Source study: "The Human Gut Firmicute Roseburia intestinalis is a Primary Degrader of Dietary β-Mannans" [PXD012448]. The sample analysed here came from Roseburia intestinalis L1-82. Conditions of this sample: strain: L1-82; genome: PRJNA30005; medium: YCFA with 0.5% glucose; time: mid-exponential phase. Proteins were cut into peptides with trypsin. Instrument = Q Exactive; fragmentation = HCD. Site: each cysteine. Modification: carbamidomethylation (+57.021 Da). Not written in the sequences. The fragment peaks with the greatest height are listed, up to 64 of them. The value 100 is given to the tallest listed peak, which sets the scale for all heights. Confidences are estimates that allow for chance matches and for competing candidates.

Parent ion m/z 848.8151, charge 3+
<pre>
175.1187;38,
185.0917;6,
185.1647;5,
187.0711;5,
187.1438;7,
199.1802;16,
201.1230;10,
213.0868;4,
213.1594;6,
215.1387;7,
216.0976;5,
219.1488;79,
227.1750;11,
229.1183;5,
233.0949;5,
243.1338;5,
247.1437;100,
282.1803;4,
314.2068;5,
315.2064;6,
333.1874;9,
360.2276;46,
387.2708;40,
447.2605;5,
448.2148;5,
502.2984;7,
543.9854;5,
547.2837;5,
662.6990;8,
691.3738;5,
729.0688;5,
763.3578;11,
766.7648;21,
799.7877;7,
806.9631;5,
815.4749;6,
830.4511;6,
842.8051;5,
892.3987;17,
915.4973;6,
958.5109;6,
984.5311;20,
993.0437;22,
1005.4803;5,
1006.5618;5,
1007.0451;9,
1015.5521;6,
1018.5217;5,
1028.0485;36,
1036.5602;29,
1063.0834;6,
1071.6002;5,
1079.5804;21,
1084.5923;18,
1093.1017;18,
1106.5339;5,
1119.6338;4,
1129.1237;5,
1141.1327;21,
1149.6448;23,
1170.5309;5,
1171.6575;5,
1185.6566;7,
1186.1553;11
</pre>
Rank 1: FVLISPEELRIPSYIREDVLR, probability 0.90
Molecular formula: C117H190N30O33 | Precursor mass error: +4.8 ppm | Cleavages seen: 10 of 20 | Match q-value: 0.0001 | Protein: Aspartate carbamoyltransferase (pyrB, A0AAQ2UB41) | Precursor neutral mass: 2543.423 Da | Order not shown by the fragments: P6-E8, L9-E17
Fragment assignments: y1 175.1187 | y3 387.2708 | y4 502.2984 | y13^2+ 815.4749 | y16^2+ 993.0437 | y17^2+ 1036.5602 | y18^2+ 1093.1017 | y18^3+ 729.0688 | y19^2+ 1149.6448 | y19^3+ 766.7648 | y20^3+ 799.7877 | b2 247.1437 | b3 360.2276 | b18^2+ 1079.5804 | b19^2+ 1129.1237 | b20^2+ 1185.6566 | y13-NH3^2+ 806.9631 | y16-NH3^2+ 984.5311 | y17-NH3^2+ 1028.0485 | y18-NH3^2+ 1084.5923 | y19-NH3^2+ 1141.1327 | a2 219.1488 | prec-H2O^3+ 842.8051 | int SP 185.0917 | int VL-CO 185.1647 | int LI-CO 199.1802 | int IS 201.1230 | int VL 213.1594 | int EL-CO 215.1387 | int LI 227.1750 | int EL 243.1338 | int LIS 314.2068 | b20^2+ M+1 1186.1553